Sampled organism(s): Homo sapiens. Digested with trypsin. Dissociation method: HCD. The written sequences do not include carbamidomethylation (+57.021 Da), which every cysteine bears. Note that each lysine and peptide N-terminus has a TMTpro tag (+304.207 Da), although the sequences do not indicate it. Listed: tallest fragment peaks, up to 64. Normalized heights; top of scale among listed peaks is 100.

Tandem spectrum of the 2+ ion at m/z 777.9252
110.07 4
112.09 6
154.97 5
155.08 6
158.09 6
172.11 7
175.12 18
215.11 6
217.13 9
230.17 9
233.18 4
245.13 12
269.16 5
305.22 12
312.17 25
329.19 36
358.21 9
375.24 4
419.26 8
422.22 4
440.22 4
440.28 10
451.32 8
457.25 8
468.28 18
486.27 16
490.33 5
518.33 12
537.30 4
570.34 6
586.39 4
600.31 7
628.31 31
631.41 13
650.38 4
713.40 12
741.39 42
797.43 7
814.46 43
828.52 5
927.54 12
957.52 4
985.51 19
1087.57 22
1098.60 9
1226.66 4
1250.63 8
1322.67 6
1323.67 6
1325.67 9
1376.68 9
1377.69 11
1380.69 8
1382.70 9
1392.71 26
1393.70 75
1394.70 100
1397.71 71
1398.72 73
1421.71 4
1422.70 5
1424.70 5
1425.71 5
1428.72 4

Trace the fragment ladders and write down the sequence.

Taking the precursor at m/z 777.9252 with its charge of 2+, we get a neutral mass of 1553.836 Da.

y series, read from the C-terminus, beginning at water plus a proton (19.018):
y1 175.12: +156.10 = R
y3 329.19: +154.07 = a gap consistent with G + P
y4 457.25: +128.06 = Q
y5 570.34: +113.09 = L/I
y7 814.46: +244.12 = a gap consistent with F + P, or L/I + M
y8 927.54: +113.08 = L/I
y9 1087.57: +160.03 = C(+57.02)
What is left from the last y ion to MH+: 467.27 = Y with the terminal +304.21

Reading the b ions from the N-terminus, with a proton (1.007) as the start:
b1 468.28: +467.27 = Y with the terminal +304.21
b2 628.31: +160.03 = C(+57.02)
b3 741.39: +113.08 = L/I
b5 985.51: +244.12 = a gap consistent with F + P, or L/I + M
b6 1098.60: +113.09 = L/I
b7 1226.66: +128.06 = Q
End of the b ladder to MH+ - H2O: 310.17 = unidentified residues

Sequence with mass gaps: YCL<244.12>LQ<154.07>R. Each L may be isoleucine.

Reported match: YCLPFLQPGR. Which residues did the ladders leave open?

244.12: PF, 244.121 by calculation
154.07: PG, 154.074 by calculation
Peptide mass: 1553.835 Da (calculated).

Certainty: 0.99
Explained peaks:
mz,ion
814.46,y7
741.39,b3
329.19,y3
628.31,b2
312.17,y3-NH3
1087.57,y9
985.51,b5
175.12,y1
468.28,b1
486.27,int. PFLQ
927.54,y8
713.40,a3
305.22,cleaved tag
440.28,a1
358.21,int. LPF
1098.60,b6
457.25,y4
797.43,y7-NH3
600.31,a2
158.09,y1-NH3
215.11,y2-NH3
112.09,immonium R-NH3
570.34,y5
440.22,y4-NH3
1226.66,b7
957.52,a5